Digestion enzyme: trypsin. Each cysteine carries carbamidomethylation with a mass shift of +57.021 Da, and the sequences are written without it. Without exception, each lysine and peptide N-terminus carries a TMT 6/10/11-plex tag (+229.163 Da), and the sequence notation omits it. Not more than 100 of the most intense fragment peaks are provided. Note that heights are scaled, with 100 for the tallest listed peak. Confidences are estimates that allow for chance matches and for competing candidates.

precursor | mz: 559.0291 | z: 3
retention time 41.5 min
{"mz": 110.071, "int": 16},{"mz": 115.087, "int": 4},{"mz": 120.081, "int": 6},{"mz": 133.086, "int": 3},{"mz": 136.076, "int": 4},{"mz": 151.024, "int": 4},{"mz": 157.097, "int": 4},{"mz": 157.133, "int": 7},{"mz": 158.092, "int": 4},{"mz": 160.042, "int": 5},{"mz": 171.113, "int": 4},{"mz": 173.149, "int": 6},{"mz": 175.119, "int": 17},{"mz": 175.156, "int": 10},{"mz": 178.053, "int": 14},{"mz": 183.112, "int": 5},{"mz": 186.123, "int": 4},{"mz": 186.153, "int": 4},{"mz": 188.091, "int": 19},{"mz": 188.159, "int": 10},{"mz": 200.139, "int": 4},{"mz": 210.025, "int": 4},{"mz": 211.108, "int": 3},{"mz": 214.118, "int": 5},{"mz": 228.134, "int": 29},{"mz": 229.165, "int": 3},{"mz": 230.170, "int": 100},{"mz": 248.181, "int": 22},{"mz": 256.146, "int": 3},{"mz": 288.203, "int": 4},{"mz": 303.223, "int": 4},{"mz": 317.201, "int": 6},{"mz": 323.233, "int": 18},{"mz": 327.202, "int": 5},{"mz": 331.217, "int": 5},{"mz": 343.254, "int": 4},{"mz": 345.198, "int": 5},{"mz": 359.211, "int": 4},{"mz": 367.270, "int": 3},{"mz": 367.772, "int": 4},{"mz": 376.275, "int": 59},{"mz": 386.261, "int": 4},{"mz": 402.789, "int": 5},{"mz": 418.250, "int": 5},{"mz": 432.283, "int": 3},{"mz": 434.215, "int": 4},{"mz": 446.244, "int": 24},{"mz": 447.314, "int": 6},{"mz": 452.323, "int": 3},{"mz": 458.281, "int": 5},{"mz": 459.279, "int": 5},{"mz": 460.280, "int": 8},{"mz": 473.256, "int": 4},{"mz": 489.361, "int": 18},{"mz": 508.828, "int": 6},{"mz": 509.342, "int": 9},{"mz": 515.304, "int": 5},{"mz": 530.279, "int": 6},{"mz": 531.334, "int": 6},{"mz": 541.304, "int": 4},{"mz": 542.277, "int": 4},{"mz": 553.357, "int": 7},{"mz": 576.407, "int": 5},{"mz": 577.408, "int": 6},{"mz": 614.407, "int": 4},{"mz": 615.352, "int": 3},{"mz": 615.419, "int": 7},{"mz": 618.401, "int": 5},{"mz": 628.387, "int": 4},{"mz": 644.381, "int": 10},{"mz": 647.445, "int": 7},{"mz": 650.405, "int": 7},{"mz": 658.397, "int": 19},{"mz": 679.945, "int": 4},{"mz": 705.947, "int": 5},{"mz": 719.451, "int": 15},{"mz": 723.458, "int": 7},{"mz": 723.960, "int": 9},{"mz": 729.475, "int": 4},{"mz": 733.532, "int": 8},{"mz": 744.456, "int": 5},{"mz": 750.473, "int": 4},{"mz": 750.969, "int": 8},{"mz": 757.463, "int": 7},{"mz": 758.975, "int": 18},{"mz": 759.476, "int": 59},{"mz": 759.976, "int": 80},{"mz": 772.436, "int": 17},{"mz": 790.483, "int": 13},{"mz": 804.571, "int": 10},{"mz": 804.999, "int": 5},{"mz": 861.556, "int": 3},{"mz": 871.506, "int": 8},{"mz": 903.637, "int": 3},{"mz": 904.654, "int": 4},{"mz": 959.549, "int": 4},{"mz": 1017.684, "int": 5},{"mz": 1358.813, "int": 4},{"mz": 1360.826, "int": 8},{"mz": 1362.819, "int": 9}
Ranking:
1) SELVNVAKK (99%)
PTMs: only the fixed ones
Formula: C67[13C]12H138N15[15N]3O20
Calculated mass: 1674.0648 Da
Mass error: +0.4 ppm
Bonds covered: 7 of 8
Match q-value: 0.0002
Measured neutral mass: 1674.065 Da
Order not fixed by the main ion series: L3-V4
Fragment assignments:
y(1)	376.275
y(2)	733.532
y(2)(2+)	367.270
y(3)	804.571
y(3)(2+)	402.789
y(4)	903.637
y(4)(2+)	452.323
y(5)	1017.684
y(5)(2+)	509.342
y(7)(2+)	615.419
y(8)(2+)	679.945
b(1)	317.201
b(2)	446.244
b(4)	658.397
b(5)	772.436
b(6)	871.506
b(8)(2+)	650.405
a(2)	418.250
a(3)	531.334
parent-17(3+)	553.357
internal LVN	327.202
cleaved tag	230.170